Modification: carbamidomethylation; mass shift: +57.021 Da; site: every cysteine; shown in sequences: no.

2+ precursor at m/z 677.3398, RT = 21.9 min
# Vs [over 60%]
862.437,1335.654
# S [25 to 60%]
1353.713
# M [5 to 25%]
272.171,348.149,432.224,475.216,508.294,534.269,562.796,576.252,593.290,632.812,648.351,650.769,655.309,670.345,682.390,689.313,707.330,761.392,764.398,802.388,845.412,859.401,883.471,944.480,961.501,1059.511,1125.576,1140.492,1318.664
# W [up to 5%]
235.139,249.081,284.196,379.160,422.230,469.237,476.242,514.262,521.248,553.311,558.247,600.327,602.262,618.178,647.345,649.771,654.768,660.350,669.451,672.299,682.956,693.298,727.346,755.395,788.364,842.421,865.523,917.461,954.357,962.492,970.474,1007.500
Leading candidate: QTYVTNLNAAMK
Match probability: 99%
Molecular formula: C58H96N16O19S; Theoretical neutral mass: 1352.6758 Da; Error: -8.0 ppm; Share of listed intensity explained: 34%; Protein's organism: Periconia digitata; Residues the ladder does not order: Q1-T2, N8-K12
Annotated peaks: 475.216 (b(4)-17) | 534.269 (y(5)) | 562.796 (y(10)^2) | 576.252 (b(5)-17) | 593.290 (b(5)) | 647.345 (y(6)) | 689.313 (b(6)-18) | 707.330 (b(6)) | 761.392 (y(7)) | 802.388 (b(7)-18) | 845.412 (y(8)-17) | 862.437 (y(8)) | 944.480 (y(9)-17) | 961.501 (y(9)) | 1059.511 (b(10)-17)

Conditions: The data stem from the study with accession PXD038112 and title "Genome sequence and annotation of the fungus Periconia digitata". Sample origin: Periconia digitata. Recorded for this sample: strain: Y3 (CNCM I-4278); material: mycelium. Proteins were digested with trypsin. The instrument in this experiment was timsTOF Pro.